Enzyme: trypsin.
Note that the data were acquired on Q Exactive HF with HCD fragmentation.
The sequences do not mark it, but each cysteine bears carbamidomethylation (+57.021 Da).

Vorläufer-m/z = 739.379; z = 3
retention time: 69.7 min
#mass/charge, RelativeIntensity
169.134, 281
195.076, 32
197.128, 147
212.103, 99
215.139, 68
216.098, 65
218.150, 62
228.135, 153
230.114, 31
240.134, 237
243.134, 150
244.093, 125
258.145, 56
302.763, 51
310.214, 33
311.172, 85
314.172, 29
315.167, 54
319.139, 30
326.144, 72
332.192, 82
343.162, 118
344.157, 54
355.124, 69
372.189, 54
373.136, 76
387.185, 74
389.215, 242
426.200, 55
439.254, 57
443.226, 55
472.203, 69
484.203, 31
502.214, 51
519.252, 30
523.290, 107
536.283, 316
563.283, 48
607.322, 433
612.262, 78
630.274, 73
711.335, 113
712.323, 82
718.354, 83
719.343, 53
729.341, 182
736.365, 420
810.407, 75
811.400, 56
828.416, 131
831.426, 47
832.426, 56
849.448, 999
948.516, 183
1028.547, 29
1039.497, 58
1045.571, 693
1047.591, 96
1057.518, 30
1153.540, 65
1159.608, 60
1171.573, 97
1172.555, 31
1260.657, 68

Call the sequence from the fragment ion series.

The precursor at m/z 739.379, charge 3+, has a neutral mass of 2215.115 Da.

For the y series, read from the C-terminus and start from water plus a proton (19.018):
y2 218.150: +199.132 = a gap consistent with A + K
y3 332.192: +114.042 = N
y4 389.215: +57.023 = G
y5 536.283: +147.068 = F
y6 607.322: +71.039 = A
y7 736.365: +129.043 = E
y8 849.448: +113.083 = L/I
y9 948.516: +99.068 = V
y10 1045.571: +97.055 = P
y11 1159.608: +114.037 = N
y12 1260.657: +101.049 = T
The last y ion falls 955.47 short of MH+, which corresponds to an unassigned stretch

Stepping through the b ions from the N-terminus, beginning from a proton (1.007):
b? 258.145: +257.138 = a gap consistent with E + K, or R + T
b? 387.185: +129.040 = E
b? 502.214: +115.029 = D
b? 630.274: +128.060 = Q
b? 729.341: +99.067 = V
b? 828.416: +99.075 = V
b? 1057.518: +229.102 = a gap consistent with Q + T
b? 1171.573: +114.055 = N

The complement of y 1260.657 lies 128.06 from b 828.416: Q

These singly charged ions give only part of the sequence: <257.138>EDQVVQTNPVLEAFGN<199.132>. L is written for L/I.

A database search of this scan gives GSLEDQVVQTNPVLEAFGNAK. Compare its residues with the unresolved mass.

- GSL: calculated 257.138, observed 257.138
- AK: calculated 199.132, observed 199.132
The whole peptide comes to 2215.112 Da, against 2215.115 measured.

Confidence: very strong
Ions assigned:
mz,ion
849.448,y8
1045.571,y10
607.322,y6
736.365,y7
536.283,y5
169.134,int(PV-28)
389.215,y4
240.134,b3-18
948.516,y9
729.341,b7
228.135,int(QV)
243.134,int(LE)
197.128,int(PV)
828.416,b8
244.093,int(DQ)
343.162,int(DQV)
711.335,b7-18
523.290,y10^2
212.103,int(NP)
1171.573,b11
311.172,int(NPV)
718.354,y7-18
712.323,b7-17
332.192,y3
612.262,b6-18
373.136,int(EDQ)
810.407,b8-18
387.185,b4
630.274,b6
326.144,int(QTN-18)
472.203,int(EDQV)
355.124,int(EDQ-18)
215.139,int(LE-28)
1260.657,y12
216.098,int(TN)
1153.540,b11-18
218.150,y2
1159.608,y11
1039.497,b10-18
439.254,int(PVLE)
258.145,b3
832.426,y8-17
443.226,int(VQTN)
344.157,int(QTN)
372.189,y4-17
315.167,y3-17
719.343,y7-17
502.214,b5
831.426,y8-18
310.214,int(PVL)
230.114,int(QT)
484.203,b5-18
319.139,int(FGN)
519.252,y5-17
1057.518,b10
1028.547,y10-17
314.172,int(LEA)